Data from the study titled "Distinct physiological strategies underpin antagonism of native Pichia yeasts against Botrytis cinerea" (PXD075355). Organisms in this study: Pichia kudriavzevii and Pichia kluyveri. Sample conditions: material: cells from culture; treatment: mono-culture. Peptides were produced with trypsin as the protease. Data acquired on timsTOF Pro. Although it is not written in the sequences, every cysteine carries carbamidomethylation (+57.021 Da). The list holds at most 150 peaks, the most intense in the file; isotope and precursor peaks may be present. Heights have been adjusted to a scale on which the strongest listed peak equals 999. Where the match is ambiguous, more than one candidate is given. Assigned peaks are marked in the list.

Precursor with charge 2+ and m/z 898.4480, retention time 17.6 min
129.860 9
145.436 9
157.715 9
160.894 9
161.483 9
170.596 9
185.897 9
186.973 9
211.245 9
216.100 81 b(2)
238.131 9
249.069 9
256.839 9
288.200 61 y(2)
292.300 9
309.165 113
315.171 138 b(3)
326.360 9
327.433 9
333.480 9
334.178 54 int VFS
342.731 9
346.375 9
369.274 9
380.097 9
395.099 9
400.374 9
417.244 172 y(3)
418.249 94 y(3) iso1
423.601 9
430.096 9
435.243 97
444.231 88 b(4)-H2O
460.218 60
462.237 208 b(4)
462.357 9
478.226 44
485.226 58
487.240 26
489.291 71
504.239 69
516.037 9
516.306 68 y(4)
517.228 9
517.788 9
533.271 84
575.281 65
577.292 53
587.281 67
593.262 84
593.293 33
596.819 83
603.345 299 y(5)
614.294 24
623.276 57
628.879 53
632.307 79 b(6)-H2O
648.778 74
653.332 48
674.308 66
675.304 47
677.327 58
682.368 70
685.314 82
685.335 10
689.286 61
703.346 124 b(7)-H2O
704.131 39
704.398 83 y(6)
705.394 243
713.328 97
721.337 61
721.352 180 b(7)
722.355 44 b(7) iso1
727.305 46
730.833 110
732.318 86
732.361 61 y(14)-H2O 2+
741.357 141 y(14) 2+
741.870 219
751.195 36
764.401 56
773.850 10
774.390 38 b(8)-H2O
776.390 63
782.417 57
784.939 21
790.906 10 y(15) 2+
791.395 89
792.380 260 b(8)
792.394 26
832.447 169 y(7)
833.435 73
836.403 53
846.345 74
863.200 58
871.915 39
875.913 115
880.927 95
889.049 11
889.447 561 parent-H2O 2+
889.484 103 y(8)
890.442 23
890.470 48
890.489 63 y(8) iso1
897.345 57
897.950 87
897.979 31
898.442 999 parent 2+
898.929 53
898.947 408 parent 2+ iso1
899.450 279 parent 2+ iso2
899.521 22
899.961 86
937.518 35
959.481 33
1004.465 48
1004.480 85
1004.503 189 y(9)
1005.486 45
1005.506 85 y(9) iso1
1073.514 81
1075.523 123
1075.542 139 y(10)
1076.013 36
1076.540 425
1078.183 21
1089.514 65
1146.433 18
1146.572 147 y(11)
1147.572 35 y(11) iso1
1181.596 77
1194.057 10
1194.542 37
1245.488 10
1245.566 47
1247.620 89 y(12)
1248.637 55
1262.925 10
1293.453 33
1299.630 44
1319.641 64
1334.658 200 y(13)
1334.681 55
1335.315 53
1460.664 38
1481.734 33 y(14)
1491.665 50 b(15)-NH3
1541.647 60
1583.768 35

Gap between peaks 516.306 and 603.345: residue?
Gap: 87.039 | Match: serine (S) | Residue mass: 87.032

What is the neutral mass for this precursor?
Applying (m/z − 1.00728) × 2 yields 1794.881 Da.

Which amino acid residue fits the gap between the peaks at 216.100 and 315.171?
Observed 99.071, residue mass 99.068, matched to valine (V).

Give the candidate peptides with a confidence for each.
SQVFSTAADGQTSVEIR, very strong

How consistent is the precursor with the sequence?
The error is +3.7 ppm, given a calculated m/z of 898.4447.

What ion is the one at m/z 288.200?
Peak m/z 288.200 -> y(2): the last 2 residues (IR), charge 1+.

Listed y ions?
y2, y3, y4, y5, y6, y7, y8, y9, y10, y11, y12, y13, y14 and y15.

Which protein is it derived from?
Heat shock protein SSC1, mitochondrial (CAS74_000060, A0A1Z8JSX8, Pichia kudriavzevii), residues 876 to 892 (other genes whose proteins hold it: 4).